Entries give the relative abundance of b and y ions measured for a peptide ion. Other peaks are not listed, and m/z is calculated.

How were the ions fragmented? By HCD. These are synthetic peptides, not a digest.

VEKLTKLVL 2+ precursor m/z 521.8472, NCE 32
132.1019	0.41 [y1]
229.1183	0.75 [b2]
231.1703	0.56 [y2]
344.2544	0.02 [y3]
350.2236	0.03 [b6²⁺]
357.2133	0.08 [b3]
406.7657	0.35 [b7²⁺]
407.7917	0.90 [y7²⁺]
456.2999	0.74 [b8²⁺]
470.2973	0.47 [b4]
472.3130	0.22 [y8²⁺]
571.3450	0.17 [b5]
573.3970	0.47 [y5]
686.4811	0.45 [y6]
699.4399	0.28 [b6]
812.5240	1.00 [b7]
814.5760	0.83 [y7]
911.5924	0.13 [b8]
943.6187	0.20 [y8]

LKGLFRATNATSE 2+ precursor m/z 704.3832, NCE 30
148.0604	0.26 [y1]
235.0925	0.56 [y2]
242.1863	0.29 [b2]
299.2078	0.05 [b3]
336.1401	0.17 [y3]
407.1772	0.05 [y4]
501.2982	0.06 [b9²⁺]
536.8167	0.24 [b10²⁺]
559.3602	0.03 [b5]
587.3406	0.55 [b11²⁺]
630.8566	0.26 [b12²⁺]
647.8411	0.35 [y12²⁺]
715.4614	0.06 [b6]
786.4985	0.06 [b7]
849.4061	0.08 [y8]
887.5461	0.09 [b8]
996.4745	0.24 [y9]
1001.5891	0.16 [b9]
1072.6262	0.29 [b10]
1109.5586	0.06 [y10]
1166.5801	1.00 [y11]
1173.6738	0.19 [b11]

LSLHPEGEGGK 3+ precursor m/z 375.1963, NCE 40
147.1128	0.31 [y1]
201.1234	0.11 [b2]
204.1343	0.23 [y2]
261.1557	0.64 [y3]
337.1612	0.10 [y7²⁺]
339.1845	0.07 [b6²⁺]
390.1983	0.12 [y4]
405.6907	0.12 [y8²⁺]
447.2198	0.65 [y5]
576.2624	0.32 [y6]
673.3151	1.00 [y7]
810.3741	0.02 [y8]

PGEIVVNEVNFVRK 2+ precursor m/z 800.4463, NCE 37
147.1128	0.09 [y1]
155.0815	0.27 [b2]
284.1241	1.00 [b3]
303.2139	0.06 [y2]
397.2082	0.52 [b4]
402.2823	0.03 [y3]
496.2766	0.19 [b5]
549.3508	0.04 [y4]
663.3937	0.09 [y5]
762.4621	0.15 [y6]
891.5047	0.10 [y7]
1005.5476	0.39 [y8]
1104.6160	0.48 [y9]
1203.6844	0.33 [y10]
1316.7686	0.08 [y11]
1502.8325	0.05 [y13]

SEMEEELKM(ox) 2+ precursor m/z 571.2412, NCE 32
166.0532	0.35 [y1]
217.0819	1.00 [b2]
294.1482	0.57 [y2]
348.1224	0.09 [b3]
407.2323	0.26 [y3]
463.2039	0.04 [y7²⁺]
477.1650	0.04 [b4]
536.2748	0.14 [y4]
606.2076	0.02 [b5]
665.3174	0.29 [y5]
794.3600	0.38 [y6]
925.4005	0.35 [y7]
1054.4431	0.01 [y8]

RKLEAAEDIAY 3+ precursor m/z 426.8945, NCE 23
182.0812	0.98 [y1]
253.1183	0.21 [y2]
335.2057	0.02 [b6²⁺]
399.7271	0.06 [b7²⁺]
457.2405	1.00 [b8²⁺]
513.7825	0.52 [b9²⁺]
527.3300	0.03 [b4]
549.3011	0.19 [b10²⁺]
598.3671	0.07 [b5]
669.4042	0.05 [b6]
798.4468	0.04 [b7]
913.4738	0.25 [b8]

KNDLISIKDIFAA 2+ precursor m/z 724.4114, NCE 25
161.0921	0.17 [y2]
243.1452	0.09 [b2]
308.1605	0.30 [y3]
358.1721	0.21 [b3]
421.2445	0.07 [y4]
471.2562	0.25 [b4]
514.2928	0.21 [b9²⁺]
570.8348	0.26 [b10²⁺]
584.3402	0.96 [b5]
644.3690	0.79 [b11²⁺]
664.3665	0.28 [y6]
671.3723	0.23 [b6]
679.8876	1.00 [b12²⁺]
777.4505	0.11 [y7]
784.4564	0.58 [b7]
864.4825	0.48 [y8]
912.5513	0.11 [b8]
977.5666	0.20 [y9]
1027.5782	0.15 [b9]
1090.6506	0.09 [y10]
1140.6624	0.25 [b10]
1205.6776	0.06 [y11]
1287.7307	0.07 [b11]
1319.7206	0.14 [y12]

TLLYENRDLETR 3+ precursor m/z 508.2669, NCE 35
175.1190	0.09 [y1]
215.1390	0.25 [b2]
276.1666	0.28 [y2]
328.2231	0.01 [b3]
452.2358	0.16 [y7²⁺]
516.7571	0.08 [y8²⁺]
518.2933	0.07 [y4]
598.2888	0.42 [y9²⁺]
633.3203	0.03 [y5]
654.8307	1.00 [y10²⁺]
711.3728	0.06 [y11²⁺]
1005.5000	0.01 [b8]

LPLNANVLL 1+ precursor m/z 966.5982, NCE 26
211.1441	0.04 [b2]
324.2282	0.03 [b3]
438.2711	0.14 [b4]
509.3082	0.23 [b5]
623.3511	0.29 [b6]
643.3774	0.04 [y6]
722.4196	1.00 [b7]
835.5036	0.44 [b8]
853.5142	0.13 [y8]